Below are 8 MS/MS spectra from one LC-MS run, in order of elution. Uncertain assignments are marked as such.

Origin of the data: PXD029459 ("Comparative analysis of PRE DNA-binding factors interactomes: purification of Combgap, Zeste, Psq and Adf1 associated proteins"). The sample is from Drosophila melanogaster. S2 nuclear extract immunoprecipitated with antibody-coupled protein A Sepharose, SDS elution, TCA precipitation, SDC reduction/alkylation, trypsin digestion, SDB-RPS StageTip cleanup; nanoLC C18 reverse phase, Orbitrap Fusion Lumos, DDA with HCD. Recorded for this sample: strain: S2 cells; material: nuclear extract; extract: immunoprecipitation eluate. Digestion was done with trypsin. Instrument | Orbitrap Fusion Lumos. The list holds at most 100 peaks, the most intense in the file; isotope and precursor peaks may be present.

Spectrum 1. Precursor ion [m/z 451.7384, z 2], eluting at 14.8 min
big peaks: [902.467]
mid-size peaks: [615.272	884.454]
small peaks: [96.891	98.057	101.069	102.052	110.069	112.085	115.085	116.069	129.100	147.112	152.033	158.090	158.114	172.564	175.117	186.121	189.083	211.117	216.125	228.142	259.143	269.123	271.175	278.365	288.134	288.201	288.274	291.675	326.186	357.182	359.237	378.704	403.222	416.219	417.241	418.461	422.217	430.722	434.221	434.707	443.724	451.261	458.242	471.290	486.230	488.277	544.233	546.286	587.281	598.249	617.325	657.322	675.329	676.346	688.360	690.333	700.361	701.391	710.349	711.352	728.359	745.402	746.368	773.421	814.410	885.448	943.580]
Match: AREEELR (0.90)
Theoretical neutral mass: 901.4617 Da
Error: +0.6 ppm
Measured neutral mass: 901.462 Da
Ion assignments: [(175.117, "y1"), (288.201, "y2"), (417.241, "y3"), (546.286, "y4"), (675.329, "y5"), (416.219, "y6^2"), (228.142, "b2"), (357.182, "b3"), (486.230, "b4"), (615.272, "b5"), (728.359, "b6"), (158.090, "y1-NH3"), (271.175, "y2-NH3"), (657.322, "y5-H2O"), (814.410, "y6-NH3"), (211.117, "b2-NH3"), (598.249, "b5-NH3"), (710.349, "b6-H2O"), (700.361, "a6"), (902.467, "precursor"), (112.085, "imm(R-NH3)"), (711.352, "b6-H2O+i")]

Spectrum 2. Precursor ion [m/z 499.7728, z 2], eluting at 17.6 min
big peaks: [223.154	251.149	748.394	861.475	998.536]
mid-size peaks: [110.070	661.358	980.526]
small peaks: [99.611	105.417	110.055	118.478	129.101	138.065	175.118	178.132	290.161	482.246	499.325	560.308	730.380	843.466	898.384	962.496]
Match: HLSTANLSR (0.99)
Theoretical neutral mass: 997.5305 Da
Error: +0.6 ppm
Taxon: Drosophila melanogaster
Measured neutral mass: 997.531 Da
Ion assignments: [(175.118, "y1"), (560.308, "y5"), (661.358, "y6"), (748.394, "y7"), (861.475, "y8"), (251.149, "b2"), (730.380, "y7-H2O"), (843.466, "y8-H2O"), (223.154, "a2"), (998.536, "precursor"), (110.070, "imm(H)")]

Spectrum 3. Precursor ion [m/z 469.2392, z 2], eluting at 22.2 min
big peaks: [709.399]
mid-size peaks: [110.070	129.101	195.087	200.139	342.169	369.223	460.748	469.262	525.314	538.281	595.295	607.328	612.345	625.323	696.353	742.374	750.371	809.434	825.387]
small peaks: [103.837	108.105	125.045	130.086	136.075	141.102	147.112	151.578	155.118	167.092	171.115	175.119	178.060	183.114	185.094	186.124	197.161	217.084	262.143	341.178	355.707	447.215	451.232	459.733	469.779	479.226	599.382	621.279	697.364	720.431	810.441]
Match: unassigned
Measured neutral mass: 936.464 Da

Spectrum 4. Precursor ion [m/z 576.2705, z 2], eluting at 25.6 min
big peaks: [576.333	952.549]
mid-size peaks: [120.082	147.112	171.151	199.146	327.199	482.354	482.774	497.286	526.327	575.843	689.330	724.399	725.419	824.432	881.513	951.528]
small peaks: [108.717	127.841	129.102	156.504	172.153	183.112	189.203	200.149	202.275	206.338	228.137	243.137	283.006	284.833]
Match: unidentified
Measured neutral mass: 1150.526 Da

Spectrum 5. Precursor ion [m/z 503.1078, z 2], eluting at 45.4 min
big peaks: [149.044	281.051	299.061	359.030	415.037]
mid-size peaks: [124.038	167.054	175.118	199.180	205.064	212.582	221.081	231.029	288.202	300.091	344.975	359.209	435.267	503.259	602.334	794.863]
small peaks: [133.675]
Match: unassigned
Measured neutral mass: 1004.201 Da

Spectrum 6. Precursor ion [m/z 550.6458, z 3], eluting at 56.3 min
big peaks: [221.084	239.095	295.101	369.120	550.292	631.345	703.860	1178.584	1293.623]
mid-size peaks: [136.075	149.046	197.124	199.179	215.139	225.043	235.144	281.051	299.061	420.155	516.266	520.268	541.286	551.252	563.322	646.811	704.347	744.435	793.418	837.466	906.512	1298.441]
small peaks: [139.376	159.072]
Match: AHIQITELLEQNIK (0.80)
Measured neutral mass: 1648.916 Da
Ion assignments: [(631.345, "y5"), (744.435, "y6"), (563.322, "b5"), (793.418, "b7"), (906.512, "b8")]

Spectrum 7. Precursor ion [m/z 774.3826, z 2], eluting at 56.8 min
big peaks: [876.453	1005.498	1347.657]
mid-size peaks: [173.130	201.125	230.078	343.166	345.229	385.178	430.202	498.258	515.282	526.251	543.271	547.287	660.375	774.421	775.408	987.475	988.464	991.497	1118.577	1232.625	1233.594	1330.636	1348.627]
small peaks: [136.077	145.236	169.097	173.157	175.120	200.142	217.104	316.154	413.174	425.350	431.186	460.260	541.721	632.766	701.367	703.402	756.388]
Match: not identified
Measured neutral mass: 1546.751 Da

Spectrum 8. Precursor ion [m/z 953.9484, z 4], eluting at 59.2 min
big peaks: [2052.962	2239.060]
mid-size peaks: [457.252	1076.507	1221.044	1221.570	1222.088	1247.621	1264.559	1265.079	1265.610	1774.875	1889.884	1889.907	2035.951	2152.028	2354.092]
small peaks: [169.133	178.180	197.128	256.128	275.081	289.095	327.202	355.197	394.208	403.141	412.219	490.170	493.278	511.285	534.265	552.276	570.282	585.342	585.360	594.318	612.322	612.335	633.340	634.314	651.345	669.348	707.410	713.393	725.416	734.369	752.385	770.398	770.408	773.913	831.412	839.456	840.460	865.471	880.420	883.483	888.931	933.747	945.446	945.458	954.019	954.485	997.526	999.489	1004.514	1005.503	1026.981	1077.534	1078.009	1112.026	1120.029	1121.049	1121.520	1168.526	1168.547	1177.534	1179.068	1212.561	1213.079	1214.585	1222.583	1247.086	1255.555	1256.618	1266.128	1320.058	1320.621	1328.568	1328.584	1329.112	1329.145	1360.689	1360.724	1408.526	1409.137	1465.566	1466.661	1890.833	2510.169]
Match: no reliable match
Measured neutral mass: 3811.764 Da